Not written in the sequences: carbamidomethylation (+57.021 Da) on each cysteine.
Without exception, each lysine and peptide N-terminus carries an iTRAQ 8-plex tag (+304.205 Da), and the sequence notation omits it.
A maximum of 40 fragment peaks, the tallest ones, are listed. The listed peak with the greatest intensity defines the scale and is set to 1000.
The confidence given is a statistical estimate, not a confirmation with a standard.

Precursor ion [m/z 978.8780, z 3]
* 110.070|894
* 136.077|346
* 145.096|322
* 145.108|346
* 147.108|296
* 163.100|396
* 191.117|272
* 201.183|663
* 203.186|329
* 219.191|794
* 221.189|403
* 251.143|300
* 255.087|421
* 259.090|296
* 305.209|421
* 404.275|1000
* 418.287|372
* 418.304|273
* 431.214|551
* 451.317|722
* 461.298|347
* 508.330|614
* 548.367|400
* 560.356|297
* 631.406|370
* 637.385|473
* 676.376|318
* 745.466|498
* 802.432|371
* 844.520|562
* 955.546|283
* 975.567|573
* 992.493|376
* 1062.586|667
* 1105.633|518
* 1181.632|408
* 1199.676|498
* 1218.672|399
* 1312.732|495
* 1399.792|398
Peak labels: y1 +K 451.317; y2 +G 508.330; y3 +E 637.385; b1 +V 404.275; b2 +G 461.298; b4 +VA 631.406; b5 +N 745.466; b6 +V 844.520; b7 +M 975.567; b8 +S 1062.586; b10 +HI 1312.732; b11 +S 1399.792; b9-H2O 1181.632; immonium H 110.070
Putative peptide: VGVANVMSHISTGGGASLELLEGK
Estimated probability: 99%
Mods: only the fixed ones; Calculated mass: 2933.6106 Da; Error: +0.5 ppm; Share of listed intensity explained: 44%; Bonds covered: 12 of 23; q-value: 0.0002; Residues the ladder does not order: V3-A4, H9-I10, T12-L21

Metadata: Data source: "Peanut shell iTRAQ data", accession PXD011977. The origin of the sample is Arachis hypogaea. Conditions of this sample: run type: fraction series; material: shell; extract: high-pH reversed-phase peptide fraction; itraq channels: mixed treatment conditions. Digestion of the proteins employed trypsin. Instrument used: TripleTOF 5600.